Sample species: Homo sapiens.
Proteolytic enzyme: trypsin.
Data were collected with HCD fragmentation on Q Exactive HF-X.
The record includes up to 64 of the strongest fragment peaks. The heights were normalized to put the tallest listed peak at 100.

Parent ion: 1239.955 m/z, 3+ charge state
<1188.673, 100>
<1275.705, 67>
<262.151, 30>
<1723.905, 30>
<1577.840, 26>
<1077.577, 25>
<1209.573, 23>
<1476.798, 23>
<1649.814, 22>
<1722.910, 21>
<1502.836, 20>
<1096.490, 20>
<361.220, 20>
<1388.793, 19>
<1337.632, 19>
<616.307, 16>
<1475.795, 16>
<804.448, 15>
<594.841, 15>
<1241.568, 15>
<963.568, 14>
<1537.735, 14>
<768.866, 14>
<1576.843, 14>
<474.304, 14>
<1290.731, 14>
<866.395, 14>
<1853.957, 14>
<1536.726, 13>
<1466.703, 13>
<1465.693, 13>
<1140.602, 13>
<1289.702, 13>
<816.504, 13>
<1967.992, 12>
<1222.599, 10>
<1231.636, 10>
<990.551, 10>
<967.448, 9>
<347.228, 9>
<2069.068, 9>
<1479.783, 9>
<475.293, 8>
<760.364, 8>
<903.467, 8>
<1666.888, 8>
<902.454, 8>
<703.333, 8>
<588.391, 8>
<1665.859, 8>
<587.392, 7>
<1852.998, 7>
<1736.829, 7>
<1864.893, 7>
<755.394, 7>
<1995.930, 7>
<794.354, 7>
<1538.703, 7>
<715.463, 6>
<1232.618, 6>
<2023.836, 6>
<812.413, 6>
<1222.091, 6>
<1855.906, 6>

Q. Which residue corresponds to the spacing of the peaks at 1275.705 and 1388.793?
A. That is a gap of 113.088, so it matches leucine or isoleucine (L/I) (residue mass 113.084).

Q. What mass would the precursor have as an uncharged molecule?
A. The calculation (m/z − 1.00728) × 3 returns 3716.843 Da.

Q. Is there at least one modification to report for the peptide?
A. No modifications to list.

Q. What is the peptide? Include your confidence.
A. DRSGSISYTELQQALSQMGYNLSPQFTQLLVSR (prob. 99%)

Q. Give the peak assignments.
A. 262.15 -> y2, 361.22 -> y3, 474.30 -> y4, 587.39 -> y5, 594.84 -> y10(2+), 616.31 -> b6, 703.33 -> b7, 760.36 -> b14-NH3(2+), 768.87 -> b14(2+), 816.50 -> y7, 866.40 -> b8, 963.57 -> y8, 967.45 -> b9, 1096.49 -> b10, 1188.67 -> y10, 1209.57 -> b11, 1222.09 -> b22(2+), 1222.60 -> b22(2+) iso1, 1275.71 -> y11, 1337.63 -> b12, 1388.79 -> y12, 1465.69 -> b13, 1466.70 -> b13 iso1, 1502.84 -> y13, 1536.73 -> b14, 1537.74 -> b14 iso1, 1649.81 -> b15, 1722.91 -> y15, 1723.91 -> y15 iso1, 1736.83 -> b16, 1853.96 -> y16, 1864.89 -> b17, 1995.93 -> b18, 2069.07 -> y18

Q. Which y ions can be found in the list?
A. y2, y3, y4, y5, y7, y8, y10, y11, y12, y13, y15, y16 and y18.